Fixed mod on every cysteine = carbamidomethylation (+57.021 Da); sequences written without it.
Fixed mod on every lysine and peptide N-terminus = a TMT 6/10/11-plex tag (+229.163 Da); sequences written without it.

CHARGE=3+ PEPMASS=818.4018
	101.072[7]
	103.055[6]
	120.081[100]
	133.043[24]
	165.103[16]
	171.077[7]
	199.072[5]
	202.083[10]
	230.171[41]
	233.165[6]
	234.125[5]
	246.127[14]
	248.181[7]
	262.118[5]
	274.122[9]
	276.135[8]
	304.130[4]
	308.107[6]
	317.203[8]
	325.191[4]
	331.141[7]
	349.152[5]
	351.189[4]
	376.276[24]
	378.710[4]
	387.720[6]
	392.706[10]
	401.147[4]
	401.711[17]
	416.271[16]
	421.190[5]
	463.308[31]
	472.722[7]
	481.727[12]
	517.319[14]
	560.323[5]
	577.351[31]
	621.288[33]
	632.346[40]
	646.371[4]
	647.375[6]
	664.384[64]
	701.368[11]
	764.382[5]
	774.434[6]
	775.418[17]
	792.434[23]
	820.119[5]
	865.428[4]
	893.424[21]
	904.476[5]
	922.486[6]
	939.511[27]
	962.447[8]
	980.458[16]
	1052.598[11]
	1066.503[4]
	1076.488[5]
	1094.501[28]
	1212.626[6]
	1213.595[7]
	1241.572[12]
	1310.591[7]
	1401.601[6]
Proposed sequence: SVTDCTSNFCLFQSNSK
Posterior probability: 99%
Modified residues: only the fixed ones; Chemical formula: C98[13C]8H167N25[15N]2O35S2; Calculated mass: 2452.1768 Da; Precursor error: +2.7 ppm; Bond coverage: 14 of 16; Protein: Serotransferrin (TF, Q29443); Residues whose order the peaks leave open: C5-T6, F12-Q13
Peak labels:
mz,ion
101.072,imm. Q
120.081,imm. F
133.043,imm. C(cam)
202.083,SN internal
230.171,intact tag
234.125,NF-CO internal
246.127,CL-CO internal
262.118,NF internal
274.122,CL internal
276.135,FQ internal
308.107,FC internal
317.203,b1
331.141,SNF-H2O internal
349.152,SNF internal
376.276,y1
387.720,y5-H2O++
416.271,b2
421.190,FCL internal
463.308,y2
517.319,b3
560.323,y3-NH3
577.351,y3
632.346,b4
646.371,y4-H2O
664.384,y4
774.434,y5-H2O
775.418,y5-NH3
865.428,a6
893.424,b6
922.486,y6-NH3
939.511,y6
962.447,b7-H2O
980.458,b7
1052.598,y7
1066.503,a8
1076.488,b8-H2O
1094.501,b8
1212.626,y8
1241.572,b9
1401.601,b10

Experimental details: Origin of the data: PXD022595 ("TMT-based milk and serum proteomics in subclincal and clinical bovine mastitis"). The sample originates from Bos taurus. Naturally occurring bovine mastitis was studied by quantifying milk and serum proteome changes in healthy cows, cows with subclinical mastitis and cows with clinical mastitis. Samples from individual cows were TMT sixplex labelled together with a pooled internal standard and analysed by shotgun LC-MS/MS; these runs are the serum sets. Sample details: material: serum. Digested with trypsin. Measurements were performed with Q Exactive as the instrument.